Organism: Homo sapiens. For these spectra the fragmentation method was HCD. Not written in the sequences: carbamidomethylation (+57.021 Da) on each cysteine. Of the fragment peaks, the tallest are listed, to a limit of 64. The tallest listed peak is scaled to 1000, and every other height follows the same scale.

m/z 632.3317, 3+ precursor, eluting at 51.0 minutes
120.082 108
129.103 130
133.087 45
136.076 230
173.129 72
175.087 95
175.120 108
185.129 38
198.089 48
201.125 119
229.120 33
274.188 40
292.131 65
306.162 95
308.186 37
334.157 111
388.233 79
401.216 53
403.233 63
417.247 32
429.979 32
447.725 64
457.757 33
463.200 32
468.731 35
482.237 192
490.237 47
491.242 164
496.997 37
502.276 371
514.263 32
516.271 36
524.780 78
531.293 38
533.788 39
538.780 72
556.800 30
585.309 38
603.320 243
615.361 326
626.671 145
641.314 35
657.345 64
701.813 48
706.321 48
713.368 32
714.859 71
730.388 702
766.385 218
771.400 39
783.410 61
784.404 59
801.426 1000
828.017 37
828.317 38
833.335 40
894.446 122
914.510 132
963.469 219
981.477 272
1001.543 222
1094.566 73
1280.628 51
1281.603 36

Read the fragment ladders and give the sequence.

A precursor at m/z 632.3317 with charge 3+ means a neutral mass of 1893.973 Da.

y ions, from the C-terminus, starting at water plus a proton (19.018):
y1 175.120: +156.102 = R
y2 274.188: +99.068 = V
y3 388.233: +114.045 = N
y4 502.276: +114.043 = N
y5 615.361: +113.085 = L/I
y6 730.388: +115.027 = D
y7 801.426: +71.038 = A
y8 914.510: +113.084 = L/I
y9 1001.543: +87.033 = S
How far from the last y ion to MH+? 893.44 = an open gap

Here is the b series, read from the N-terminus and starting from a proton (1.007):
b ion 490.237: +489.230 = an open gap
b ion 603.320: +113.083 = L/I
b ion 766.385: +163.065 = Y
b ion 894.446: +128.061 = Q
b ion 981.477: +87.031 = S
b ion 1094.566: +113.089 = L/I
b ion 1280.628: +186.062 = tentatively W, or A + D, or E + G, order unknown

From these steps alone: [gap 489.230]LYQSLADLNNVR. Read L as L or I.

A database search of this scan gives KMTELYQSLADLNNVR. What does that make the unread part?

489.230 = KMTE (calculated 489.226)
Calculated mass 1893.962 Da; observed 1893.973 Da.

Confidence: confident
Marked peaks:
801.426	y7
730.388	y6
502.276	y4
615.361	y5
981.477	b8
603.320	b5
136.076	Y immonium
1001.543	y9
963.469	b8-H2O
766.385	b6
482.237	b8-H2O++
491.242	b8++
914.510	y8
894.446	b7
201.125	int. SL
175.120	y1
388.233	y3
1094.566	b9
173.129	int. SL-CO
538.780	b9-H2O++
292.131	int. YQ
447.725	b7++
783.410	y7-H2O
784.404	y7-NH3
401.216	y7++
1280.628	b11
490.237	b4
274.188	y2
185.129	int. LA
585.309	b5-H2O
308.186	y5++
229.120	int. DL
457.757	y8++
713.368	y6-NH3